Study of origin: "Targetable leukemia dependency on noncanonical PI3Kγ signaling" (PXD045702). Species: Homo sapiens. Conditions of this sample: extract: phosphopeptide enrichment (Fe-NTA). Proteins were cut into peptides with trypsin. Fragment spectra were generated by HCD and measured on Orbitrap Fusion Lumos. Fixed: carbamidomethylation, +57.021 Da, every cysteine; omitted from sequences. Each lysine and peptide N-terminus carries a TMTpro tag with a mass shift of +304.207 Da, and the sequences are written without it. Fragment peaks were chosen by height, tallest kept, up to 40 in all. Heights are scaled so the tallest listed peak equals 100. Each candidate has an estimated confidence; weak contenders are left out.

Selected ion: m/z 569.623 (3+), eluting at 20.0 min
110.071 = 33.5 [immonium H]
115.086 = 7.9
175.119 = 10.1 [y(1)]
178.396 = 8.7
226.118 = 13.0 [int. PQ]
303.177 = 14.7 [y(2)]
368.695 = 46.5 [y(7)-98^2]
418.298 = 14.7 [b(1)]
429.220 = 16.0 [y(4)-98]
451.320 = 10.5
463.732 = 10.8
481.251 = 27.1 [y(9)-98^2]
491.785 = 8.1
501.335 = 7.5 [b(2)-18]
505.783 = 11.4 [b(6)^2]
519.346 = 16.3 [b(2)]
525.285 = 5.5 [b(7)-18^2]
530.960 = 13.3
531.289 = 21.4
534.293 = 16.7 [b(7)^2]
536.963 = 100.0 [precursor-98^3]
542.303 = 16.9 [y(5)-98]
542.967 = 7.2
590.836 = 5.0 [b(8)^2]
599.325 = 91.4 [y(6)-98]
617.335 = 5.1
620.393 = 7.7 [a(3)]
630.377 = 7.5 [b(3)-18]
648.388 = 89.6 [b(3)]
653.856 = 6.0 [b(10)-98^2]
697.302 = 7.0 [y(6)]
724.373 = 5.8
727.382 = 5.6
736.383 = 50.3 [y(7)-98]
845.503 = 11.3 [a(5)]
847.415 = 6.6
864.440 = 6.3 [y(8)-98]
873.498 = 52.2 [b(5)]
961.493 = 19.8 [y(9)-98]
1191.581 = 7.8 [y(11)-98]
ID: LTEPQHGLGS[Phospho]QR [99%]
Mods: phosphorylation on S10
Share of listed intensity explained: 86%
Bonds covered: 9 of 11
Protein: Stromal interaction molecule 1 (STIM1, Q13586)
Location: 503-514
Species: Homo sapiens
Precursor neutral mass: 1705.847 Da